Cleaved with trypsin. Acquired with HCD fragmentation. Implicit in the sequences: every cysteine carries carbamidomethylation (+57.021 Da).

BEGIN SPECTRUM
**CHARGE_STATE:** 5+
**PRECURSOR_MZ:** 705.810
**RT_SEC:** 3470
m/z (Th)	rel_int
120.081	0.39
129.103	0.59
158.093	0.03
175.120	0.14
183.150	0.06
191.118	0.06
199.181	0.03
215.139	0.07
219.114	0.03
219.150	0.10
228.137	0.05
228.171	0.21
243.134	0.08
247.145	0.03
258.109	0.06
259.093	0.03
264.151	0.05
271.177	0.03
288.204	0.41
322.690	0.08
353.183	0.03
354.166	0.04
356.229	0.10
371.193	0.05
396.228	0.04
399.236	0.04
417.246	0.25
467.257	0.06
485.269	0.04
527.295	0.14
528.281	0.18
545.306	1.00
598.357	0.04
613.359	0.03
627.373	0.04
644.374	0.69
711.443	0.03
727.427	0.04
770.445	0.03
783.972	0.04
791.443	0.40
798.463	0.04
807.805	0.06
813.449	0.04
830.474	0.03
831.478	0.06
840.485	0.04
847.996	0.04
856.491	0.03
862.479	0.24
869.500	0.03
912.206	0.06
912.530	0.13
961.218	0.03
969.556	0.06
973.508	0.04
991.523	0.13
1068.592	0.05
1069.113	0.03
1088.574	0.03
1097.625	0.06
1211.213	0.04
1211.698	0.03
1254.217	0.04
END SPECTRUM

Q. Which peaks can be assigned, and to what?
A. 175.120 is y1 +R, 288.204 is y2 +L, 417.246 is y3 +E, 545.306 is y4 +Q, 644.374 is y5 +V, 322.690 is y5^2+, 791.443 is y6 +F, 396.228 is y6^2+, 862.479 is y7 +A, 991.523 is y8 +E, 228.171 is b2 +VK, 356.229 is b3 +Q, 485.269 is b4 +E, 598.357 is b5 +L, 711.443 is b6 +L, 840.485 is b7 +E, 1068.592 is b9 +EV, 847.996 is b14^2+, 1211.213 is b20^2+, 807.805 is b20^3+, 961.218 is b24^3+, 158.093 is y1-17, 271.177 is y2-17, 399.236 is y3-18, 527.295 is y4-18, 528.281 is y4-17, 264.151 is y4-18^2+, 973.508 is y8-18, 191.118 is int AF-28, 215.139 is int EL-28, 219.114 is int AF, 219.150 is int FV-28, 228.137 is int VQ, 243.134 is int EL, 247.145 is int FV, 258.109 is int QE, 259.093 is int EE, 353.183 is int QEL-18, 371.193 is int QEL, 120.081 is Imm-F

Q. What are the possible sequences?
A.
  VKQELLEEVKKELQKVKEEIIEAFVQELR: 0.90